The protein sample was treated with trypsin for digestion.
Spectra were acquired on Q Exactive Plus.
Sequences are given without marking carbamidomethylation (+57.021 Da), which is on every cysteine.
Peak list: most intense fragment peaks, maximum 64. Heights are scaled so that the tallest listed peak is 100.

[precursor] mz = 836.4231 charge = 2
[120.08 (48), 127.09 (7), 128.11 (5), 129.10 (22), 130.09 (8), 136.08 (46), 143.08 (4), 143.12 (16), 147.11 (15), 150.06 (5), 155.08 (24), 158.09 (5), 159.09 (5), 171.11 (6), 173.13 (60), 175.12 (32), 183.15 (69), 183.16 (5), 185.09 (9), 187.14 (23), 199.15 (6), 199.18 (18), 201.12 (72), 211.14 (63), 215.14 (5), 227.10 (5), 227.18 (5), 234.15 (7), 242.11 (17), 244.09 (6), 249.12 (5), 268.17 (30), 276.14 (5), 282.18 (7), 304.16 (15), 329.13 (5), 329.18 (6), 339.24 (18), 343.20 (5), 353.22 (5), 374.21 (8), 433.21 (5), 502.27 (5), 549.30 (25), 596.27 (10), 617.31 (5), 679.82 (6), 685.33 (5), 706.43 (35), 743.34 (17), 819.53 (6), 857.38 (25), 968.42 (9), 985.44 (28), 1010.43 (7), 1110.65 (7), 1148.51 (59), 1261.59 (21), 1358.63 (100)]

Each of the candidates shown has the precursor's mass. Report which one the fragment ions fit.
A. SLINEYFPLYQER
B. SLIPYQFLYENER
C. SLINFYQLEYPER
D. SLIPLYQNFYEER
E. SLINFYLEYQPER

Option D. Per candidate, the matched b and y ions number 5 for A, 6 for B, 5 for C, 12 for D and 5 for E.

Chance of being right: 99%
Annotation: 120.08 Imm-F | 136.08 Imm-Y | 158.09 y1-NH3 | 173.13 a2 | 175.12 y1 | 183.15 internal-IP-CO | 199.18 internal-LI-CO | 201.12 b2 | 211.14 internal-IP | 227.18 internal-LI | 304.16 y2 | 374.21 internal-PLY | 433.21 y3 | 502.27 internal-PLYQ | 596.27 y4 | 679.82 y10(2+) | 743.34 y5 | 857.38 y6 | 968.42 y7-NH3 | 985.44 y7 | 1148.51 y8 | 1261.59 y9 | 1358.63 y10